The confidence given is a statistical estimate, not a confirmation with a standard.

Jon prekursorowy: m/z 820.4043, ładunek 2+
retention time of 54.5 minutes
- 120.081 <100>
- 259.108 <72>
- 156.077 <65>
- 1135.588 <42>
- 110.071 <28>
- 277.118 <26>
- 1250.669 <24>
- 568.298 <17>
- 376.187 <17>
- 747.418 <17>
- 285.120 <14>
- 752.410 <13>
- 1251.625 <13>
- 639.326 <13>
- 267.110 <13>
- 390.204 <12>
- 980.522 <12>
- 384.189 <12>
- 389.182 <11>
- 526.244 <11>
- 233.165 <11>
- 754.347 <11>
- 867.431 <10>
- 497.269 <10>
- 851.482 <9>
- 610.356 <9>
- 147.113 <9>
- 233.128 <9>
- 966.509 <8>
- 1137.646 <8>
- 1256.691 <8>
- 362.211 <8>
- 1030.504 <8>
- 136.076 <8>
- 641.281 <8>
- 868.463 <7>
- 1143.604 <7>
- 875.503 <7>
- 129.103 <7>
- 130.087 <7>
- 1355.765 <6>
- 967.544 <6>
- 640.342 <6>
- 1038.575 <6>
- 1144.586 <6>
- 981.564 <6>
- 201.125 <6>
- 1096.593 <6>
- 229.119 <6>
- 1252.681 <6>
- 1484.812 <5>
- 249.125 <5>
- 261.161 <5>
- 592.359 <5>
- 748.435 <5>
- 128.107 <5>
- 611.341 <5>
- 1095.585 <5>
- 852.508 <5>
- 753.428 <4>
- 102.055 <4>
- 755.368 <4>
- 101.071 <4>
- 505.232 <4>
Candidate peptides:
- [Acetyl]-SFIDPYQHIIVEH (0.99)
Precursor mass error: -6.2 ppm
Explained intensity: 68%
Bonds covered: 9 of 12
Protein: Cytosolic phospholipase A2 (PLA2G4A, P47712)
Organism: Homo sapiens
Neutral mass: 1638.794 Da
Peak assignments: immonium Q at 101.071; a1 at 102.055; immonium H at 110.071; immonium F at 120.081; immonium Y at 136.076; y1 at 156.077; ID-CO internal at 201.125; ID internal at 229.119; FI-CO internal at 233.165; a2 at 249.125; b2-H2O at 259.108; FI internal at 261.161; y2-H2O at 267.110; b2 at 277.118; y2 at 285.120; a3 at 362.211; FID internal at 376.187; y3 at 384.189; PYQ internal at 389.182; b3 at 390.204; y4 at 497.269; b4 at 505.232; PYQH internal at 526.244; y9++ at 568.298; y5 at 610.356; PYQHI internal at 639.326; y6 at 747.418; PYQHII internal at 752.410; y9 at 1135.588

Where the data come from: Material from Homo sapiens was analysed. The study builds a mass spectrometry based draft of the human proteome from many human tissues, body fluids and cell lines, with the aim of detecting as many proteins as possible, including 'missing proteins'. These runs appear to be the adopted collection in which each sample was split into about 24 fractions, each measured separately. Ion dissociation was performed by HCD.